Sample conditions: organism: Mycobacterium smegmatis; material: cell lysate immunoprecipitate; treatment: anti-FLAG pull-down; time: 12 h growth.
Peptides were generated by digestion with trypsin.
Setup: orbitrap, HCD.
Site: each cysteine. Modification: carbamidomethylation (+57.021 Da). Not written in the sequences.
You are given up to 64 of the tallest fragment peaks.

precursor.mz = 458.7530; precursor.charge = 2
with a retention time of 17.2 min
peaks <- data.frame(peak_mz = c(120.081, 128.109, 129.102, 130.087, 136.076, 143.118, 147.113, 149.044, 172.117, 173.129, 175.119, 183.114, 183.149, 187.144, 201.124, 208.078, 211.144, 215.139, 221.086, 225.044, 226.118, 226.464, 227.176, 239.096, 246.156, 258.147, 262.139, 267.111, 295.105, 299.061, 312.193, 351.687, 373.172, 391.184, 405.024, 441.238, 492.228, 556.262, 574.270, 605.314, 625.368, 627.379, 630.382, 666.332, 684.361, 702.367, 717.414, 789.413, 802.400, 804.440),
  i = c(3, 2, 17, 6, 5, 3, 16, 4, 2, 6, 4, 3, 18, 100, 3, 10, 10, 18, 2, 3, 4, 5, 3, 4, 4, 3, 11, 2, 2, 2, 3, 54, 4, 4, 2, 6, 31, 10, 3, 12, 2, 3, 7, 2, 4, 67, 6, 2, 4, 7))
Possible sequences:
#1 TLPITEDK, probability 99%
PTMs: none
Chemical formula: C40H69N9O15
Mass error: +0.1 ppm
Cleavages seen: 6 of 7
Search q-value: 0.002
Measured neutral mass: 915.491 Da
Cleavage: one end was not made by the enzyme
Order not shown by the fragments: T1-L2
Annotated peaks: 129.10 y1-H2O, 130.09 y1-NH3, 147.11 y1, 183.15 int(LP-CO), 187.14 a2, 211.14 int(LP), 215.14 b2, 262.14 y2, 312.19 b3, 351.69 y6++, 373.17 y3-H2O, 391.18 y3, 492.23 y4, 556.26 int(PITED), 605.31 y5, 684.36 y6-H2O, 702.37 y6